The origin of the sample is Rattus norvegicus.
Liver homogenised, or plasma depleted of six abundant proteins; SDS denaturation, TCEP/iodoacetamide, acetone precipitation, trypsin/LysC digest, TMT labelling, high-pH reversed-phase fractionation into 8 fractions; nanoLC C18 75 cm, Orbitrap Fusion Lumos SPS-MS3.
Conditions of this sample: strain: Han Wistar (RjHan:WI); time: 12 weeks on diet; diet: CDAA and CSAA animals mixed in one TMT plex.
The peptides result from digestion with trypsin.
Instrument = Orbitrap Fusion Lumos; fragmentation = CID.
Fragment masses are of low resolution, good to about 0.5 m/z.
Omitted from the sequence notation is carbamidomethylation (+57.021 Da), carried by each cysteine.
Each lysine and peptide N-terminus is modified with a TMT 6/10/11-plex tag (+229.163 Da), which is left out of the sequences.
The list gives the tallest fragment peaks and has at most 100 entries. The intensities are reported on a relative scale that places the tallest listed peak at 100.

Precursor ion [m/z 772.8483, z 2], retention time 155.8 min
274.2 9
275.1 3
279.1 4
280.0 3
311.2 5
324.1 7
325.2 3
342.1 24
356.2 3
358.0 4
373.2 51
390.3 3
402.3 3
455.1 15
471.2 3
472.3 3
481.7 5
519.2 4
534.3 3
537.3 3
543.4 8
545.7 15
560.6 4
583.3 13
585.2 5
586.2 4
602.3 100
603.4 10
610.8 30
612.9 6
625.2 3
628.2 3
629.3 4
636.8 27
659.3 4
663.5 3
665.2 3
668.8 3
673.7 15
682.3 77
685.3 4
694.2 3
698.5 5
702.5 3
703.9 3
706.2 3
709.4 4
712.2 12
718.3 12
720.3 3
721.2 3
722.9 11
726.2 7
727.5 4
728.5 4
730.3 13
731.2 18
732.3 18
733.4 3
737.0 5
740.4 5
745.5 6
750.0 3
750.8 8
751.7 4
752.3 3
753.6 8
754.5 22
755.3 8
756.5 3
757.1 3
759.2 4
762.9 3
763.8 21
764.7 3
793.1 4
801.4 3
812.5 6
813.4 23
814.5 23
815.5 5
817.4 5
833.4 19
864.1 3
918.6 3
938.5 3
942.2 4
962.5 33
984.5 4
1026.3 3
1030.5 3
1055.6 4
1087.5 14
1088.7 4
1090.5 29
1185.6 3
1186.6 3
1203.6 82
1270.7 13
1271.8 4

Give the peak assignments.
ion	m/z
y2-18	324.1
y2	342.1
b1	390.3
y3	455.1
b2	519.2
y4	583.3
y5	712.2
b4	720.3
precursor-18^2	763.8
b5	833.4
b6	962.5
b7	1090.5
b8-18	1185.6
b8-17	1186.6
b8	1203.6

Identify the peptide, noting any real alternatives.
CENSLEQLCY
Reliability: near certain

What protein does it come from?
Oxysterol-binding protein (Osbp, D4A9D8), residues 464 to 473.

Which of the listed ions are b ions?
b1, b2, b4, b5, b6, b7 and b8.